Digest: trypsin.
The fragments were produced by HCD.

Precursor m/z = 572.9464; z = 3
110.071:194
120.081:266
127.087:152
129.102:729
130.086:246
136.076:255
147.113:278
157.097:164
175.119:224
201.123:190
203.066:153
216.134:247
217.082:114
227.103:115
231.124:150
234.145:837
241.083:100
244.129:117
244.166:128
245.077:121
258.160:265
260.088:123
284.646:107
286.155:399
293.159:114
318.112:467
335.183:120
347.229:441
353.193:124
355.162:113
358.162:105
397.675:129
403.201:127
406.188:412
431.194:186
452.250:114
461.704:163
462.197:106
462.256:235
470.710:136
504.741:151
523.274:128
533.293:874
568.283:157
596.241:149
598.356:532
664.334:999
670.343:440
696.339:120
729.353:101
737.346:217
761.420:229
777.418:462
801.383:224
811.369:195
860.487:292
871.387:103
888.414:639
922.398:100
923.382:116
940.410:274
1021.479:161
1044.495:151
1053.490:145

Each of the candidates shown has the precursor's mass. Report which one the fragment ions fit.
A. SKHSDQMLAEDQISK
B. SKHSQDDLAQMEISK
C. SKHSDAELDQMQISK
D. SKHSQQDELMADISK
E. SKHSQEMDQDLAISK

(D)

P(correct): 0.99
Fragment ions: 147.113 y1; 234.145 y2; 347.229 y3; 462.256 y4; 533.293 y5; 664.334 y6; 777.418 y7; 1021.479 y9; 216.134 b2; 353.193 b3; 568.283 b5; 284.646 b5++; 696.339 b6; 811.369 b7; 406.188 b7++; 940.410 b8; 470.710 b8++; 1053.490 b9; 129.102 y1-H2O; 130.086 y1-NH3; 335.183 b3-H2O; 397.675 b7-NH3++; 922.398 b8-H2O; 923.382 b8-NH3; 461.704 b8-H2O++; 462.197 b8-NH3++; 201.123 int. IS; 217.082 int. DE-CO; 245.077 int. DE; 318.112 int. MAD; 358.162 int. DEL; 431.194 int. LMAD; 110.071 imm(H)
Probable co-eluting peptide: VGVSMFNRPH [z=2] - 157.097 b2; 523.274 y4; 670.343 y5; 801.383 y6; 888.414 y7